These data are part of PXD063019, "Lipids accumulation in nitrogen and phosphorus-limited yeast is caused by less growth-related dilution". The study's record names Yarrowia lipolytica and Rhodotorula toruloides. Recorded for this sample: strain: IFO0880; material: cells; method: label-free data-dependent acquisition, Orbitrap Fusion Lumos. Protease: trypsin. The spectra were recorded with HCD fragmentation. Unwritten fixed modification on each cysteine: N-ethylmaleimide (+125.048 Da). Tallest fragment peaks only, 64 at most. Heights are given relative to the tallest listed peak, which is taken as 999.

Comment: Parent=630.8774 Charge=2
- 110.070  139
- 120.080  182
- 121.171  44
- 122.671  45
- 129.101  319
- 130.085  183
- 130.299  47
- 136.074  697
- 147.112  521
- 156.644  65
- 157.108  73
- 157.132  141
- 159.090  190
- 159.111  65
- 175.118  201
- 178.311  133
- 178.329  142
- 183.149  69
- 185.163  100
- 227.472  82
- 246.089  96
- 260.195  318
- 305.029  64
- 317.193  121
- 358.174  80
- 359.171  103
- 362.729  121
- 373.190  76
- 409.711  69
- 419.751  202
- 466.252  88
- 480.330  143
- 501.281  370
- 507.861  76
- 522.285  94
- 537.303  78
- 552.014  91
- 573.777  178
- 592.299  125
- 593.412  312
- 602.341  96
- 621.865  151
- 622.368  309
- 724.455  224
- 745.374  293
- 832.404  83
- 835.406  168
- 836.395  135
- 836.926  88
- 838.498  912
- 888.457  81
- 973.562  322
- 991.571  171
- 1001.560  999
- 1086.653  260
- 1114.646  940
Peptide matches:
- RIPILMNYLK | 0.99
Modified residues: none
Chemical formula: C59H101N15O13S
Calculated mass: 1259.7424 Da
Share of listed intensity explained: 67%
Cleavages seen: 7 of 9
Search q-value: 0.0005
Observed mass: 1259.740 Da
Stretches of unproven order: R1-I2, P3-I4
Peak assignments: y1 147.112 | y2 260.195 | y4 537.303 | y8 991.571 | b4 480.330 | b5 593.412 | b6 724.455 | b6 2+ 362.729 | b7 838.498 | b7 2+ 419.751 | b8 1001.560 | b8 2+ 501.281 | b9 1114.646 | y1-H2O 129.101 | y1-NH3 130.085 | a8 973.562 | a9 1086.653 | prec-H2O 2+ 621.865 | prec-NH3 2+ 622.368 | int. MN 246.089 | immonium Y 136.074